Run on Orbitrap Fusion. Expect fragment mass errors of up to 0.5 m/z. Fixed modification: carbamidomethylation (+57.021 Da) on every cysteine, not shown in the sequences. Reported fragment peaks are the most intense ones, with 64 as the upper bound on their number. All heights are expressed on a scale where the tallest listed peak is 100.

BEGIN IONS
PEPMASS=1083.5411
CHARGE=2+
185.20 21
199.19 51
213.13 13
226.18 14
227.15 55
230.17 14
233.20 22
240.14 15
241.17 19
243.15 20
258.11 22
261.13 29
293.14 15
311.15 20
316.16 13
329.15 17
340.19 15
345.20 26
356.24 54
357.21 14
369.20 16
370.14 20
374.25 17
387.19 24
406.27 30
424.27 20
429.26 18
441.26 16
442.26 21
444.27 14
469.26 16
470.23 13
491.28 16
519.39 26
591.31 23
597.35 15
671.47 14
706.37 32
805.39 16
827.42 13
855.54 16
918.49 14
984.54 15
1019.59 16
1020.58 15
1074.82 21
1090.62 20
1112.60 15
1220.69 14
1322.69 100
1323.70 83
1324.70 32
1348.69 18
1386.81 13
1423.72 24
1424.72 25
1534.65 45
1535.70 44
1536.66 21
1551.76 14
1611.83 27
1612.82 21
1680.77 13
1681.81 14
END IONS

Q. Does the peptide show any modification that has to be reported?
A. Yes, it is modified: a heavy SILAC label on R18.

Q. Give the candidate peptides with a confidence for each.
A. QEEVEQTPLQEALNQLMR[Label:13C(6)15N(4)] - confident, 99%

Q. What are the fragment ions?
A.
- 185.20: y1
- 230.17: a2
- 240.14: b2-H2O
- 241.17: b2-NH3
- 258.11: b2
- 316.16: y2
- 369.20: b3-H2O
- 370.14: b3-NH3
- 387.19: b3
- 429.26: y3
- 469.26: b4-NH3
- 597.35: b5-H2O
- 671.47: y5
- 827.42: b7-NH3
- 855.54: y7
- 984.54: y8
- 1019.59: y17²⁺
- 1074.82: parent-H2O²⁺
- 1112.60: y9
- 1322.69: y11
- 1323.70: y11 iso1
- 1423.72: y12
- 1424.72: y12 iso1
- 1551.76: y13
- 1680.77: y14
- 1681.81: y14 iso1

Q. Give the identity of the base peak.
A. Assignment for m/z 1322.69: y11, i.e. the last 11 residues (PLQEALNQLMR), charge 1+.

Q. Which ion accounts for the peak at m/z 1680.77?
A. m/z 1680.77 corresponds to y14, i.e. the last 14 residues (EQTPLQEALNQLMR), charge 1+.

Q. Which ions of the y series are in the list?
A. y1, y2, y3, y5, y7, y8, y9, y11, y12, y13, y14 and y17.